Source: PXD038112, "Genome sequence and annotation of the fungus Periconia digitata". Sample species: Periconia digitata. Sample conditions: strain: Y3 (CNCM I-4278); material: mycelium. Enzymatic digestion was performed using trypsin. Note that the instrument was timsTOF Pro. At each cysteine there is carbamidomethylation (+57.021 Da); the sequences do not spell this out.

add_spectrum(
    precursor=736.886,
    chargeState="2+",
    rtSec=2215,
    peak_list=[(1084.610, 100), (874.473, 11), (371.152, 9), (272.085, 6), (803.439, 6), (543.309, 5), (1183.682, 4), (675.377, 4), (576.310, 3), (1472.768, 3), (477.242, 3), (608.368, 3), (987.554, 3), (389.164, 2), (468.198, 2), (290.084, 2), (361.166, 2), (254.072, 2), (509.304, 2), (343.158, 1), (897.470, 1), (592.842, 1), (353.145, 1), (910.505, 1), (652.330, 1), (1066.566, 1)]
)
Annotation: 477.242 [y4] | 576.310 [y5] | 675.377 [y6] | 803.439 [y7] | 874.473 [y8] | 987.554 [y9] | 1084.610 [y10] | 1183.682 [y11] | 389.164 [b4] | 897.470 [b9] | 272.085 [b3-H2O] | 371.152 [b4-H2O] | 652.330 [b7-H2O] | 1472.768 [parent] | 509.304 [int. PLAQV]
Peptide: DSSVPLAQVVSGWK (confidence 0.99)
Molecular formula: C66H105N17O21; Theoretical neutral mass: 1471.7671 Da; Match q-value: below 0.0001; Protein match: Ribosome maturation protein SDO1/SBDS N-terminal domain-containing protein (PDIGIT_LOCUS12853, A0A9W4UPD6); Residues: 36-49; Order not fixed by the main ion series: D1-S3, S11-K14